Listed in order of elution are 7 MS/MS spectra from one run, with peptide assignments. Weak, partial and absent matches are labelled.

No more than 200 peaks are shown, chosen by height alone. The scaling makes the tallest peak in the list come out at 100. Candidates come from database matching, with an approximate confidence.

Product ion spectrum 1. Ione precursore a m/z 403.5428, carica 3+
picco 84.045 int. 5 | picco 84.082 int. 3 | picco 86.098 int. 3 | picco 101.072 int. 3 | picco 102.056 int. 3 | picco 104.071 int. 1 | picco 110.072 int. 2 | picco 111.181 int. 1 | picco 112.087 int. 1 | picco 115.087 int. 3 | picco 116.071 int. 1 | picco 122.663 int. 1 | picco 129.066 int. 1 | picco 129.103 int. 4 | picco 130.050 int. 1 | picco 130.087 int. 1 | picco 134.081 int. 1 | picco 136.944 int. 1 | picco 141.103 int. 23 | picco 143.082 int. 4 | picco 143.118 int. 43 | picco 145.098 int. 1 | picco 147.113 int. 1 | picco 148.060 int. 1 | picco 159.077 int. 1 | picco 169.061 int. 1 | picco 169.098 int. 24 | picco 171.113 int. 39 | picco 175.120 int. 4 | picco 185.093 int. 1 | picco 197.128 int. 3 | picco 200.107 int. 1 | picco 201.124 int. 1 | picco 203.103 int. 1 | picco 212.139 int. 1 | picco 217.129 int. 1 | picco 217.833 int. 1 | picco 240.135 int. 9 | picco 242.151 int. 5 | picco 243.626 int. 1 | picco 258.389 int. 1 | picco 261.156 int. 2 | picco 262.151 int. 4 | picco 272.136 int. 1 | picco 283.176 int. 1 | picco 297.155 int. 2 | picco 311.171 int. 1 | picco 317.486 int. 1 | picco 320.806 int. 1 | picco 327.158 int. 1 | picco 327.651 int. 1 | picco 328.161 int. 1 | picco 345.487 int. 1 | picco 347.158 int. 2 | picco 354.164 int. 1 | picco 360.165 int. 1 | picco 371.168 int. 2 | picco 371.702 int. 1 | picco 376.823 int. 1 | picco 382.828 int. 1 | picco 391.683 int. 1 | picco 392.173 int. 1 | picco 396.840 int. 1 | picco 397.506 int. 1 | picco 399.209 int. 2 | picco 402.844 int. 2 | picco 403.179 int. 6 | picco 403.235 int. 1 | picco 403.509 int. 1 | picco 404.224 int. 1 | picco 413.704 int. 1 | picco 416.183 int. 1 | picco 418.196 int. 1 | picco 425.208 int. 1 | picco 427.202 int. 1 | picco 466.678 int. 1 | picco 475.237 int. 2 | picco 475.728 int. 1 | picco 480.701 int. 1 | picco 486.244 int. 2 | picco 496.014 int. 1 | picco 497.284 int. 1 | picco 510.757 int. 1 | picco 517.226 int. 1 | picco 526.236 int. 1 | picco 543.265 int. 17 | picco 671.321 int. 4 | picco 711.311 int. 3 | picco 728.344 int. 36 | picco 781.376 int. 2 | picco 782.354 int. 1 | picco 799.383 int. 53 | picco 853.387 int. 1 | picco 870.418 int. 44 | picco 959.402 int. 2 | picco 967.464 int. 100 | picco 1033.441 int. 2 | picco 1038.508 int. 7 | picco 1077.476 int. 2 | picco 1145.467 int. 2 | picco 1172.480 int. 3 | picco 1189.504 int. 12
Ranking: none found

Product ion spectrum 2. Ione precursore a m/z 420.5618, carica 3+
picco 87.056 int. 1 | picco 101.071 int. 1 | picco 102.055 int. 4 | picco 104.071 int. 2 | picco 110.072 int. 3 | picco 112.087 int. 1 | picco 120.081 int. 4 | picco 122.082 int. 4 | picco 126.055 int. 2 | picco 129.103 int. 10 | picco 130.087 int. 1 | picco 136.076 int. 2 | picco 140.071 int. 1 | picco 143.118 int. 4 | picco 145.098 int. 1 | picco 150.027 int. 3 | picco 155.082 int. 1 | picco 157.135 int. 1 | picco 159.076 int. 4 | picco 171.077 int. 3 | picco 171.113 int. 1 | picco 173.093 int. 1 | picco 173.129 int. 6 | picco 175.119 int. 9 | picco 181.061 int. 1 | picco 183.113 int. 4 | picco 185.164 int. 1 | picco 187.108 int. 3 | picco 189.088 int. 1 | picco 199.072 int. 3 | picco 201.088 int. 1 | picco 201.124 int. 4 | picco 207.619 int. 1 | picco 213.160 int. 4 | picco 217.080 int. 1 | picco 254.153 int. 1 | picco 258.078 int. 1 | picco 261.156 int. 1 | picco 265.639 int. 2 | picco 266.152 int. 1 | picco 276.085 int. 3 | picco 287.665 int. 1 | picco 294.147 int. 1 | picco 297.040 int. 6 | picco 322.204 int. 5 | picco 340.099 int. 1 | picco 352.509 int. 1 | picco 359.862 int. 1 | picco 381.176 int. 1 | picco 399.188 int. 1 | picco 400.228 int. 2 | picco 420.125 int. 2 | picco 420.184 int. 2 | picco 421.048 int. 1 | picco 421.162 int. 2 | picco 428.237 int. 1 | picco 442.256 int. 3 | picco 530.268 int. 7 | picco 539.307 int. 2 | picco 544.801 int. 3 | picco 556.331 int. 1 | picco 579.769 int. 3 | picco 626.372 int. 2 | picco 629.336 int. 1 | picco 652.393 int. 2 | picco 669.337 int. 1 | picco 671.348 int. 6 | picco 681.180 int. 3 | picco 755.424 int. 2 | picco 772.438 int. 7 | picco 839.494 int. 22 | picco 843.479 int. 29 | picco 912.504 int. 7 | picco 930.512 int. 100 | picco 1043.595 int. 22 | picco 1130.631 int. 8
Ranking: not identified

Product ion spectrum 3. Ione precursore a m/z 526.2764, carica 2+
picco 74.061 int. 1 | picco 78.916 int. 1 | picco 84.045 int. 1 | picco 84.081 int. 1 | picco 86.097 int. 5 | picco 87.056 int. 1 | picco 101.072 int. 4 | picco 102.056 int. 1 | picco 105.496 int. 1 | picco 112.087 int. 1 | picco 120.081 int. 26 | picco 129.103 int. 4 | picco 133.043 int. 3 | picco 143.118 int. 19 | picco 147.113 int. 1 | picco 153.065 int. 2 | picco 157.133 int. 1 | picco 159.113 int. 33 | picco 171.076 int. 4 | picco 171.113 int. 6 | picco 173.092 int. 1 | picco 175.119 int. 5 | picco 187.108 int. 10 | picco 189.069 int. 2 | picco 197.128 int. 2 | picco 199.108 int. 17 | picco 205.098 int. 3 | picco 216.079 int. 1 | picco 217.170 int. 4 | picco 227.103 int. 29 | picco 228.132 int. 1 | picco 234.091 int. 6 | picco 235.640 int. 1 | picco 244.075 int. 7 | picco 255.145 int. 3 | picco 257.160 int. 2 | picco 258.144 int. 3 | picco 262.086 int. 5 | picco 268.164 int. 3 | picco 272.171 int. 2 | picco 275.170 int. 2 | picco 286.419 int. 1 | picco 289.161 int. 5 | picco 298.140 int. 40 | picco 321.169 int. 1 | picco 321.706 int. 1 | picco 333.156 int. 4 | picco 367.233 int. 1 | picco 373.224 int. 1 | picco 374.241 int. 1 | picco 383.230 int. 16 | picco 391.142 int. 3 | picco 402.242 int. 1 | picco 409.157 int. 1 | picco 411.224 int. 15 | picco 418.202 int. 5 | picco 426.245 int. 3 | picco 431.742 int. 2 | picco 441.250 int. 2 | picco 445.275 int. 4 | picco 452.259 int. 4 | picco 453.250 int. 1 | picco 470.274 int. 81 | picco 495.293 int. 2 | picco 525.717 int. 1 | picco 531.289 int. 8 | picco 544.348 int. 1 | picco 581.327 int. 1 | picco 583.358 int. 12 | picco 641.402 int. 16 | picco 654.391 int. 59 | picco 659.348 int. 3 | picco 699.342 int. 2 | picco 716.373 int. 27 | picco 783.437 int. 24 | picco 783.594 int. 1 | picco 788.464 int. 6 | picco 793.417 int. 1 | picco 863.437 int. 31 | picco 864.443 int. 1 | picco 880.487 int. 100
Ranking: unidentified
Part of the spectrum fits: AVPEAIPTPR (2+), giving b2 171.11, y1 175.12, b3 268.16, y2 272.17, y4 470.27, b6 581.33, y5 583.36, y6 654.39, y7 783.44, y8 880.49

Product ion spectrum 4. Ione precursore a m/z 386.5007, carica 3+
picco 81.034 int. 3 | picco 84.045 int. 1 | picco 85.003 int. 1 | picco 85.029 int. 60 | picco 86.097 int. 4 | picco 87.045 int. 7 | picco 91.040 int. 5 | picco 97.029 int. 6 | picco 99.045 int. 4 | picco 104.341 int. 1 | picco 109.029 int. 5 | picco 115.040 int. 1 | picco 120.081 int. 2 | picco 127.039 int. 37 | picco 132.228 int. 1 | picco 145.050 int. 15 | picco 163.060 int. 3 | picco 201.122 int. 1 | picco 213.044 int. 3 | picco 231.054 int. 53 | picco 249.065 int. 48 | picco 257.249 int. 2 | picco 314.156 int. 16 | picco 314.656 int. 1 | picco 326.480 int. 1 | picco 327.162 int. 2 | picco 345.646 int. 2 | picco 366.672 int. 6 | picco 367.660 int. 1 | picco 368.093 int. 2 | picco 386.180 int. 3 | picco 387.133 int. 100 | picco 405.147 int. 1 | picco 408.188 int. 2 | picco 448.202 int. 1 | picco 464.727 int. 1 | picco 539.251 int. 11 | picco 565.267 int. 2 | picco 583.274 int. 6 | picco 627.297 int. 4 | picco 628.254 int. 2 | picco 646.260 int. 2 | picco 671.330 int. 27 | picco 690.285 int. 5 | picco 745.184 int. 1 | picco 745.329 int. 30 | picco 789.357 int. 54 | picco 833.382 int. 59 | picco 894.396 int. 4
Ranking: no confident match

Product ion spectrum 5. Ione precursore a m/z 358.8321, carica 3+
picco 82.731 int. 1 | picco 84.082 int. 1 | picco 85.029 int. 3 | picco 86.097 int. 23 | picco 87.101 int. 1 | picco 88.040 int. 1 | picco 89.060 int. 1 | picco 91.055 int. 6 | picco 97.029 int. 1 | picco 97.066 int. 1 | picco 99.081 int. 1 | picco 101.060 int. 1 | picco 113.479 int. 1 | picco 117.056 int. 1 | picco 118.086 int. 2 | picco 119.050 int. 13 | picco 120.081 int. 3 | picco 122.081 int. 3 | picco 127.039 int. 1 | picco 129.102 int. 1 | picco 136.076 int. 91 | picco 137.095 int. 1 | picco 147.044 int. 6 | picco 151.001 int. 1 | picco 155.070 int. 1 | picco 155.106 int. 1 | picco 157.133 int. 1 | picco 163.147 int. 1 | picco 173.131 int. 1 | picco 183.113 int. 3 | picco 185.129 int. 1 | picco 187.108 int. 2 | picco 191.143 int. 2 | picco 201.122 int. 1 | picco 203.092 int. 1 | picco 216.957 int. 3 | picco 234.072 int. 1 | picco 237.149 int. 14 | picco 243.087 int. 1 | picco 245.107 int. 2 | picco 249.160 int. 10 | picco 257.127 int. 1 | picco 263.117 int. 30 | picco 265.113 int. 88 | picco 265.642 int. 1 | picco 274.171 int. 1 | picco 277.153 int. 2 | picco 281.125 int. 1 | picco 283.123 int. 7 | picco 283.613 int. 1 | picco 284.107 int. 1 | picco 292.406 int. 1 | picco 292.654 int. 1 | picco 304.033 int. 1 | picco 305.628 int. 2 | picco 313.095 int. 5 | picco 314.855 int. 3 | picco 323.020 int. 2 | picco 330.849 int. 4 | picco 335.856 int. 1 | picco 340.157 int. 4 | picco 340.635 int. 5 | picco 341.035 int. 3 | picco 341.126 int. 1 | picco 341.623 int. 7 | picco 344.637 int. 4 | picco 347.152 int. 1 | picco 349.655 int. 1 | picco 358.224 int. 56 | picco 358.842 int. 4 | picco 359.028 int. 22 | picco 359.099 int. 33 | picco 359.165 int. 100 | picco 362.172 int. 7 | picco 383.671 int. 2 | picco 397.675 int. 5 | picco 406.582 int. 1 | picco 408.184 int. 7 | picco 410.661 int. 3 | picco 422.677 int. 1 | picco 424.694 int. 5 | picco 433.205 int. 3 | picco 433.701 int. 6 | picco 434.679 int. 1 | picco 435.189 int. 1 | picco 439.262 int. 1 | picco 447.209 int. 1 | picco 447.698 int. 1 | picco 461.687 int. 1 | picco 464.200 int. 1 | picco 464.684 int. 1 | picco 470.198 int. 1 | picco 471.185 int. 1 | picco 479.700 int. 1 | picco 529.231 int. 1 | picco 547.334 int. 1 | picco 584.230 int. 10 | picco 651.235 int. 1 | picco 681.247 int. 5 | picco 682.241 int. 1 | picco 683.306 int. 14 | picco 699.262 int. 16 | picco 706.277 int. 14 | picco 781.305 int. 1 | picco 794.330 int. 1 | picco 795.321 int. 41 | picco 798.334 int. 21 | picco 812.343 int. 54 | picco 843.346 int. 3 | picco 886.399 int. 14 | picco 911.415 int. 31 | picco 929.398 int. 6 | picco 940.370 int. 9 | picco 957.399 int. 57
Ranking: none found

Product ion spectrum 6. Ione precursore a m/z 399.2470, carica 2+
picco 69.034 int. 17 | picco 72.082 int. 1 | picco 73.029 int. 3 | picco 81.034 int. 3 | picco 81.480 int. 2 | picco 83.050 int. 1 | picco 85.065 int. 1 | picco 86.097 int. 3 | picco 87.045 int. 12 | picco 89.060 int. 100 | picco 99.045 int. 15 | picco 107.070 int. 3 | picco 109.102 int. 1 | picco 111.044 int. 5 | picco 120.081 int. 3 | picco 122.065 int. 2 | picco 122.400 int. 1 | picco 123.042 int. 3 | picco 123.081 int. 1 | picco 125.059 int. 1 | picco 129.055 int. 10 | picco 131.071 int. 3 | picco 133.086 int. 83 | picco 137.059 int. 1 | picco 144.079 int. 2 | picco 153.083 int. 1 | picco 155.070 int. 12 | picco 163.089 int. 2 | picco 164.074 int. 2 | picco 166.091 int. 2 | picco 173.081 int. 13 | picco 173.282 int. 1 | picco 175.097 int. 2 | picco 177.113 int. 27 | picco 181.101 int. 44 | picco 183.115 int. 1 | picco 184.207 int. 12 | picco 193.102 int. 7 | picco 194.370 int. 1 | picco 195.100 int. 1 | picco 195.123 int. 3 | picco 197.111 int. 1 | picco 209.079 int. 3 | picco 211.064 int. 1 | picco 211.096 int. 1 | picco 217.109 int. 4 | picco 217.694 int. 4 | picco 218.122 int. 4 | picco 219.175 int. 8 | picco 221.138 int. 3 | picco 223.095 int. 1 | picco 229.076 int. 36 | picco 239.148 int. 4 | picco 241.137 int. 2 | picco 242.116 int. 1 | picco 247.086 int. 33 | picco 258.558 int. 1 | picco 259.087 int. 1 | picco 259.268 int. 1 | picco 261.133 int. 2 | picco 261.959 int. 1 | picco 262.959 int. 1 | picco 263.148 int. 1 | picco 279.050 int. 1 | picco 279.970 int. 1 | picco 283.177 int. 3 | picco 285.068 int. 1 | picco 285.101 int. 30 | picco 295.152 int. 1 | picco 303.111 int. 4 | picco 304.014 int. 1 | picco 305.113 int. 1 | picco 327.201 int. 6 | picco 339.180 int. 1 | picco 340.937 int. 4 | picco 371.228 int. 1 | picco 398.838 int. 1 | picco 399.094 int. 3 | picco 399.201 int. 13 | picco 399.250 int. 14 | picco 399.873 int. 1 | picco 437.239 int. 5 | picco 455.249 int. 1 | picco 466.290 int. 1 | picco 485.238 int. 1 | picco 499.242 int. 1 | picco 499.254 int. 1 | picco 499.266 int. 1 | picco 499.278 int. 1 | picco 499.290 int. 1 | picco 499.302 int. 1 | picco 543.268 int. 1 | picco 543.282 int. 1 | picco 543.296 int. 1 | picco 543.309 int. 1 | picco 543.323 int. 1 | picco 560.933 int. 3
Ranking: none found

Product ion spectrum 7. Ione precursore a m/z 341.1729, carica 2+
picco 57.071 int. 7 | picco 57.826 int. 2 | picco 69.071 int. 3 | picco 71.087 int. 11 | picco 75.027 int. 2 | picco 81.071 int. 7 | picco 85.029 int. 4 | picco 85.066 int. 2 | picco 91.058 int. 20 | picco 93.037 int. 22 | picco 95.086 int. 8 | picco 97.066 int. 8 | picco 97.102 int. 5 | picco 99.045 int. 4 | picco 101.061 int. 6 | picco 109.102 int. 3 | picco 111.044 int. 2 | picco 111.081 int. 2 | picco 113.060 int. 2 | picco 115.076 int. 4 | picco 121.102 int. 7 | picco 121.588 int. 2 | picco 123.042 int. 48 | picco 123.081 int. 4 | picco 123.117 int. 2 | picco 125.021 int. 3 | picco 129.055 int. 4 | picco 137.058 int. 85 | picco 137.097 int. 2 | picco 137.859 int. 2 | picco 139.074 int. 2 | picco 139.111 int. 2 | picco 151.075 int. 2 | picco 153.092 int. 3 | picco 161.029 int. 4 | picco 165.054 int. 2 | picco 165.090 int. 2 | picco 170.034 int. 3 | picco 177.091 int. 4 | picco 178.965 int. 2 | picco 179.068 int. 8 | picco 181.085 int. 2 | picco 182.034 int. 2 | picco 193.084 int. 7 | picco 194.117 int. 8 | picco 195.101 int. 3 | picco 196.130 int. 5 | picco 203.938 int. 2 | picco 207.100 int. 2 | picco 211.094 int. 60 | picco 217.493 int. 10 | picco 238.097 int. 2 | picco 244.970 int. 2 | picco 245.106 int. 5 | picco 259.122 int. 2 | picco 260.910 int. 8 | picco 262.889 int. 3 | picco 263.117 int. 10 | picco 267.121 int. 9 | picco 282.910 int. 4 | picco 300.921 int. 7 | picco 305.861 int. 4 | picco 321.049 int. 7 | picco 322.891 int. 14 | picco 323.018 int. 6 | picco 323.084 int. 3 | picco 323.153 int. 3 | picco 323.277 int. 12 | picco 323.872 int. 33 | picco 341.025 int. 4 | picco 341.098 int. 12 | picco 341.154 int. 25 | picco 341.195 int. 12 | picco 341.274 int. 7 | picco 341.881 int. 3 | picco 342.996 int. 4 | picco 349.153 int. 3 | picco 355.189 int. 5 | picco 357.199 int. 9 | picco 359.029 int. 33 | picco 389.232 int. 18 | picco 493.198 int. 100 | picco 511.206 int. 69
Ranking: none found

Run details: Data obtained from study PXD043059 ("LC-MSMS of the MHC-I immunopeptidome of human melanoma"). The sample was taken from Homo sapiens. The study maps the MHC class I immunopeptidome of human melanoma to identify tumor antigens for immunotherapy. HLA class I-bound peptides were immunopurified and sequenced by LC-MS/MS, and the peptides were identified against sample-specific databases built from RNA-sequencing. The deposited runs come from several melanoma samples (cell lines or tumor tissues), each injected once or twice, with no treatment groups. Recorded for this sample: extract: MHC class I immunoprecipitated peptides. A protease was not used on the sample before the peptides were measured. For these measurements the instrument was orbitrap.